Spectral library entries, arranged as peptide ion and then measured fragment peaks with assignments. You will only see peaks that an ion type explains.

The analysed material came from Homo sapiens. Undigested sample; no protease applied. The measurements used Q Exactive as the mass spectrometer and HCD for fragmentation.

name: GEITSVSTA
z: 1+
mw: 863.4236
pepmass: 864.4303
mzs: [72.0818, 86.0970, 187.0722, 191.1028, 270.1437, 272.1608, 274.1389, 278.1346, 288.1552, 300.1554, 375.1877, 383.1925, 401.2035, 464.2350, 470.2239, 488.2330, 559.3076, 565.2800, 569.2934, 587.3041, 656.3204, 674.3316]
intensities: [16, 58, 21, 12, 27, 12, 7, 21, 11, 42, 14, 18, 44, 12, 77, 31, 28, 14, 100, 39, 18, 14]
ann: ["imm(V)", "imm(L/I)", "b2", "y2", "int TSV-18", "a3", "int SVS", "y3", "int TSV", "b3", "int TSVS", "b4-18", "b4", "y5", "b5-18", "b5", "a6", "y6", "b6-18", "b6", "b7-18", "b7"]
Certainty: 99%

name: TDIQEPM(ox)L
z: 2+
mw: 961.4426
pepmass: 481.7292
mzs: [70.0659, 74.0607, 84.0450, 86.0970, 101.0713, 102.0554, 132.1019, 189.0870, 215.1391, 217.0818, 242.1500, 245.0954, 258.1082, 279.1375, 312.1906, 330.1647, 376.1900, 458.2242, 587.2675, 615.2783, 682.3788, 684.3176]
intensities: [41, 14, 7, 100, 7, 8, 32, 14, 5, 28, 8, 17, 7, 10, 9, 7, 46, 6, 25, 3, 4, 6]
ann: ["imm(P)", "a1", "imm(E-18)", "imm(L/I)", "imm(Q)", "imm(E)", "y1", "a2", "y2-64", "b2", "int IQ", "int PM(ox)", "int QE", "y2", "y3-64", "b3", "y3", "b4", "b5", "y5-18", "y6-64", "b6"]
Certainty: 99%

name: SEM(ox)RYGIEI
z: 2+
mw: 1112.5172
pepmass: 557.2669
mzs: [84.0449, 86.0970, 102.0553, 132.1020, 136.0757, 189.0869, 217.0818, 243.1338, 740.3021, 750.4209, 789.3877, 825.3879, 853.3806, 982.4296]
intensities: [11, 100, 20, 48, 44, 10, 10, 33, 10, 7, 6, 8, 20, 11]
ann: ["imm(E-18)", "imm(L/I)", "imm(E)", "y1", "imm(Y)", "a2", "b2", "y2-18", "b6", "y6", "b7-64", "a7", "b7", "b8"]
Certainty: 99%

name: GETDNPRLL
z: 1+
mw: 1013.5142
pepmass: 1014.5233
mzs: [86.0972, 481.3164, 498.3396, 595.3571, 612.3828, 727.4138, 753.3187, 770.3389, 828.4594, 866.3999, 883.4283, 996.5197, 997.5014]
intensities: [8, 15, 27, 9, 100, 2, 5, 15, 32, 6, 9, 12, 14]
ann: ["imm(L/I)", "y4-17", "y4", "y5-17", "y5", "y6", "b7-17", "b7", "y7", "b8-17", "b8", "p-18", "p-17"]
Certainty: 99%